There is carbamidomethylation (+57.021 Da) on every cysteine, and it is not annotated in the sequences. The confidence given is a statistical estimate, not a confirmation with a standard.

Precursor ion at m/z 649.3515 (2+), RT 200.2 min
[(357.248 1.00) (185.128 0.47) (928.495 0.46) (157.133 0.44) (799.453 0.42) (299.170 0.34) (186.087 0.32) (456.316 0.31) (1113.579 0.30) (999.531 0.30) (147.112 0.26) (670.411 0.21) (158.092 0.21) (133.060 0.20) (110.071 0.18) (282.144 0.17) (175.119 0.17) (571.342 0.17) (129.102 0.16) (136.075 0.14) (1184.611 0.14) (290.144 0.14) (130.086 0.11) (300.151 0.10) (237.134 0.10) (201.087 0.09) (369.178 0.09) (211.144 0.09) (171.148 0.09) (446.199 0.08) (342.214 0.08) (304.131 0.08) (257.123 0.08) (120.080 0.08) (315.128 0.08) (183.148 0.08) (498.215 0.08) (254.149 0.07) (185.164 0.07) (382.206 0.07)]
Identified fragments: 129.102 [y1-H2O]; 130.086 [y1-NH3]; 147.112 [y1]; 157.133 [a2]; 158.092 [internal AN-CO]; 183.148 [internal PI-CO]; 185.128 [b2]; 186.087 [internal AN]; 201.087 [internal AE]; 211.144 [internal PI]; 257.123 [internal ANA]; 282.144 [b3-NH3]; 299.170 [b3]; 315.128 [internal NAE]; 357.248 [y3]; 456.316 [y4]; 571.342 [y5]; 670.411 [y6]; 799.453 [y7]; 928.495 [y8]; 999.531 [y9]; 1113.579 [y10]; 1184.611 [y11]
Putative peptide: IANAEEVDVPIK
Estimated probability: 99%
Runners-up: nothing close
PTMs: none
Formula: C57H96N14O20
Theoretical neutral mass: 1296.6925 Da
Share of listed intensity explained: 77%
Organism: Homo sapiens
Stretches of unproven order: P10-I11

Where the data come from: The sample was taken from Homo sapiens. Kinases were enriched with multidrug inhibitor beads from human samples and analysed on a 2 m monolithic silica-C18 column to discover kinase peptides. The runs were used to build a reference spectral library for kinase detection by parallel reaction monitoring. Sample details: extract: multidrug inhibitor bead kinase enrichment; method: 2 m monolithic silica-C18 column, Q Exactive. The data were collected using HCD fragmentation.